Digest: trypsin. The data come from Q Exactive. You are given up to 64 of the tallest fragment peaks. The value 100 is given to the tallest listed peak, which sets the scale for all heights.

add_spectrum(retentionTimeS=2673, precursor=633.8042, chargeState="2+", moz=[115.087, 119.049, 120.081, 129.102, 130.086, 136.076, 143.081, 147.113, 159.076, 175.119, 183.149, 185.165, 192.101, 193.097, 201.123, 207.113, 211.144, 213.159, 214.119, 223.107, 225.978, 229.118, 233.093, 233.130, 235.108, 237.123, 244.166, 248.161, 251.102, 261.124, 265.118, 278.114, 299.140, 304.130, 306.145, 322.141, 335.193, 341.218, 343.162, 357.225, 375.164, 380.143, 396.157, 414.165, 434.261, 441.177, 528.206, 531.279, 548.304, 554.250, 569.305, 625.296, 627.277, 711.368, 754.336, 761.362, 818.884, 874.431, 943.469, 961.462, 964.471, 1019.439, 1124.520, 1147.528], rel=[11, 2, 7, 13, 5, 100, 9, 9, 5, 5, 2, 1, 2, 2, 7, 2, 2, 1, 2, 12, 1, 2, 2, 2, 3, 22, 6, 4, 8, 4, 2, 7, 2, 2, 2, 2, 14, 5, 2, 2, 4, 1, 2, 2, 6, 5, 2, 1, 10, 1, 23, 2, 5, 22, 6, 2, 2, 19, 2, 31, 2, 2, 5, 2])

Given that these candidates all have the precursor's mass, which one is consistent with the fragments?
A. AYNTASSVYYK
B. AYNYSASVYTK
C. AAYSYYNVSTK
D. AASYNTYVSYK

AAYSYYNVSTK, labeled C.

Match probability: 0.99
Peak labels:
147.113,y1
248.161,y2
335.193,y3
434.261,y4
548.304,y5
711.368,y6
874.431,y7
961.462,y8
1124.520,y9
143.081,b2
306.145,b3
1019.439,b9
129.102,y1-H2O
130.086,y1-NH3
531.279,y5-NH3
554.250,y9-NH3 2+
375.164,b4-H2O
115.087,a2
625.296,precursor-NH3 2+
207.113,int(AY-CO)
214.119,int(NV)
223.107,int(YS-CO)
233.093,int(YS-H2O)
235.108,int(AY)
251.102,int(YS)
278.114,int(YN)
304.130,int(AYS-H2O)
322.141,int(AYS)
396.157,int(YSY-H2O)
414.165,int(YSY)
441.177,int(YYN)
528.206,int(SYYN)
136.076,immonium Y